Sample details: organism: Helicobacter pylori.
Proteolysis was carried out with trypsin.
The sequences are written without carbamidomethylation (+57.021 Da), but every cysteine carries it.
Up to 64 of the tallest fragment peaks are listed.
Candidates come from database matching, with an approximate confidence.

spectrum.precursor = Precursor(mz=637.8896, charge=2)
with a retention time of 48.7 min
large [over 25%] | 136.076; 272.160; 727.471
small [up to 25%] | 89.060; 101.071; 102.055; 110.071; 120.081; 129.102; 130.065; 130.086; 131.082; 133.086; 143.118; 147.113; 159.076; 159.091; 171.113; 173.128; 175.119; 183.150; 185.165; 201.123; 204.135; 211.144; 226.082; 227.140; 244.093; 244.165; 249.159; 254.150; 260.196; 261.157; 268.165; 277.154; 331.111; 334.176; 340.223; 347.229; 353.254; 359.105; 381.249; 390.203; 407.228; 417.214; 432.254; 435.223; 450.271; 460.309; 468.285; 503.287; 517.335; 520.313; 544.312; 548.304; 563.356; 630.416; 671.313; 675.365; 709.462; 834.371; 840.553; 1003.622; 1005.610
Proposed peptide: TGIYIPLGISLK (near certain)
Molecular formula: C61H103N13O16
Bonds covered: 10 of 11
Stretches of unproven order: T1-G2
Ion assignments: 147.113 [y1+]; 260.196 [y2+]; 347.229 [y3+]; 460.309 [y4+]; 517.335 [y5+]; 630.416 [y6+]; 727.471 [y7+]; 840.553 [y8+]; 1003.622 [y9+]; 159.076 [b2+]; 272.160 [b3+]; 435.223 [b4+]; 548.304 [b5+]; 129.102 [y1-H2O+]; 130.086 [y1-NH3+]; 709.462 [y7-H2O+]; 254.150 [b3-H2O+]; 417.214 [b4-H2O+]; 131.082 [a2+]; 244.165 [a3+]; 407.228 [a4+]; 520.313 [a5+]; 143.118 [int. GI-CO]; 171.113 [int. GI]; 173.128 [int. IS-CO]; 183.150 [int. IP-CO]; 201.123 [int. IS]; 211.144 [int. IP]; 249.159 [int. IY-CO]; 268.165 [int. PLG]; 277.154 [int. IY]; 334.176 [int. GIY]; 381.249 [int. IPLG]; 468.285 [int. PLGIS]; 136.076 [imm(Y)]